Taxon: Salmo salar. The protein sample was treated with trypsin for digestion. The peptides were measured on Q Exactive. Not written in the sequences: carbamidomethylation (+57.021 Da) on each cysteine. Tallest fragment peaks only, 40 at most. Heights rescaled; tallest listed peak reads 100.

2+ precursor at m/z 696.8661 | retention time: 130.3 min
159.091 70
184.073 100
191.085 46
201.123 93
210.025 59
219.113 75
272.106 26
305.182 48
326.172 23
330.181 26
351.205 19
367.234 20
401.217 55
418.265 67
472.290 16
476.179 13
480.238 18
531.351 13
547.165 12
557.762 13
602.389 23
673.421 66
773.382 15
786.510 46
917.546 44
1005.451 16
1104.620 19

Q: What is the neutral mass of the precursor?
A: M = (m/z − 1.00728) × 2 = 1391.718 Da.

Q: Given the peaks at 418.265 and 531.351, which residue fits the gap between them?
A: With a residue mass of 113.084, leucine or isoleucine (L/I) matches the gap of 113.086.

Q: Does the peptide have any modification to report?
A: Negative.

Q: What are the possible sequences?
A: MSADAMLAALLGTK
Assignment confidence: 99%

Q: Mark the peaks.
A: a2 (191.085) | b3-18 (272.106) | y3 (305.182) | y4 (418.265) | b5 (476.179) | y5 (531.351) | y6 (602.389) | y7 (673.421) | y8 (786.510) | y9 (917.546)

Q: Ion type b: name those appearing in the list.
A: b5.